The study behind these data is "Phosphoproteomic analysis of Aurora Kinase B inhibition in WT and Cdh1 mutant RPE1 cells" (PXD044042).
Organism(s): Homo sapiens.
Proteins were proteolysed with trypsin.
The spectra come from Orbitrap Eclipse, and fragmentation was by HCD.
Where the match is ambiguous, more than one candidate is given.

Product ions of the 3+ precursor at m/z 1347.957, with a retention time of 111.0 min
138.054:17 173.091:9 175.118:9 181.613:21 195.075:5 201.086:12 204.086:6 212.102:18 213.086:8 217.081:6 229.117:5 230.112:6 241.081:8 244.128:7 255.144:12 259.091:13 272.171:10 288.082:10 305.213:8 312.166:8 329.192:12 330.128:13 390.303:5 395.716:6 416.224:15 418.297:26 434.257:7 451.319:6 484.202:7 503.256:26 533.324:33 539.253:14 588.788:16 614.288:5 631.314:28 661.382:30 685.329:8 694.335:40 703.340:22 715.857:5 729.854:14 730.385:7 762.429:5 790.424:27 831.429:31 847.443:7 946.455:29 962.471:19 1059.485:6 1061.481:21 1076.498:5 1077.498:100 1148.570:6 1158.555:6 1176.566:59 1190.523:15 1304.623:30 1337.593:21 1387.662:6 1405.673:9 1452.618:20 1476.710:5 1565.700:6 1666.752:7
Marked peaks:
1077.50	b7
1176.57	b8
533.32	b2
831.43	y8
1304.62	b9
661.38	b3
946.46	y9
631.31	y6
790.42	b4
418.30	b1
503.26	y5
1061.48	y10
1337.59	y12
1452.62	y13
962.47	b6
212.10	int(QT-H2O)
1190.52	y11
416.22	y4
259.09	int(EE)
330.13	int(DDV)
329.19	y3
201.09	int(AE)
255.14	y2-NH3
272.17	y2
288.08	int(GDD)
173.09	int(TA)
175.12	y1
1405.67	b10
241.08	int(EE-H2O)
305.21	whole tag
312.17	y3-NH3
847.44	b5
1666.75	y15
730.39	y7
244.13	int(TAA)
217.08	int(DT)
1158.56	b8-H2O
1387.66	b10-H2O
230.11	int(QT)
1148.57	a8
1059.49	b7-H2O
1565.70	y14
614.29	y6-NH3
229.12	int(EV)
1476.71	b11
762.43	a4
390.30	a1
Shortlist: {"(+304.21)-LDQEGDDVQTAAEEVLADGDTLDFEDDTVQSSGPR": 0.99}
Mods: a TMTpro tag on the N-terminus
Chemical formula: C161[13C]7H262N42[15N]2O71
Calculated monoisotopic mass: 4040.8419 Da
Explained intensity: 79%
Cleavages seen: 26 of 34
Taxon: Homo sapiens
Observed mass: 4040.849 Da
Order not fixed by the main ion series: A12-D20